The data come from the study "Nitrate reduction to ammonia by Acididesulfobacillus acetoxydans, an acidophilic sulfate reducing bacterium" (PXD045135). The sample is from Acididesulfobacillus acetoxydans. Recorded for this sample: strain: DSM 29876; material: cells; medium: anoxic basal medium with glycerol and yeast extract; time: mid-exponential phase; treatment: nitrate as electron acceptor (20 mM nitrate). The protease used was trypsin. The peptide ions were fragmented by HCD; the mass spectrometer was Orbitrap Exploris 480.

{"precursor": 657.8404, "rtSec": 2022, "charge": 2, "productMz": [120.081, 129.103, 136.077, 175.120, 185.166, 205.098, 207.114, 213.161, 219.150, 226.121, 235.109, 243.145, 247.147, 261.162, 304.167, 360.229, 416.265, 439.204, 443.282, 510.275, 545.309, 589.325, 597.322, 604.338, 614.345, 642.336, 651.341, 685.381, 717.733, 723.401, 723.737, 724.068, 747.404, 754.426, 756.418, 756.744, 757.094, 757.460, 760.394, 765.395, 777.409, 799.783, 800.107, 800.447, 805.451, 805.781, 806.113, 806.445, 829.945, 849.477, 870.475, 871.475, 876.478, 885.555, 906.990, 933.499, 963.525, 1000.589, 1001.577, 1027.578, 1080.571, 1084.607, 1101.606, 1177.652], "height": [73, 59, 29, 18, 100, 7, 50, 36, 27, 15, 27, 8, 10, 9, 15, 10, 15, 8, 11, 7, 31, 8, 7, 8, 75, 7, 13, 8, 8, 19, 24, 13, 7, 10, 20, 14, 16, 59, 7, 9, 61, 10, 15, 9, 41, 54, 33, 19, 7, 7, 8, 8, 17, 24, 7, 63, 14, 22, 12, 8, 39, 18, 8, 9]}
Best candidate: AYFGVYPGVWR
Chance of being right: 99%
Chemical formula: C66H87N15O14 | Error: +8.0 ppm | Matched intensity: 34% | Backbone bonds with an ion: 6 of 10 | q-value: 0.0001 | Neutral mass: 1313.666 Da | Order not fixed by the main ion series: A1-Y2, P7-W10
Annotated peaks: [(120.08, "Imm-F"), (136.08, "Imm-Y"), (175.12, "y1"), (207.11, "a2"), (235.11, "b2"), (304.17, "FGV internal"), (439.20, "b4"), (597.32, "y5-NH3"), (614.35, "y5"), (777.41, "y6"), (876.48, "y7"), (933.50, "y8"), (1080.57, "y9")]
Probable second peptide in the scan: VIFVNKLDRENANLDKVLEQLR (4+, m/z 657.38): b2 213.16, b3 360.23, y3 416.27, y4 545.31, y6 757.46, y7 885.56, y8 1000.59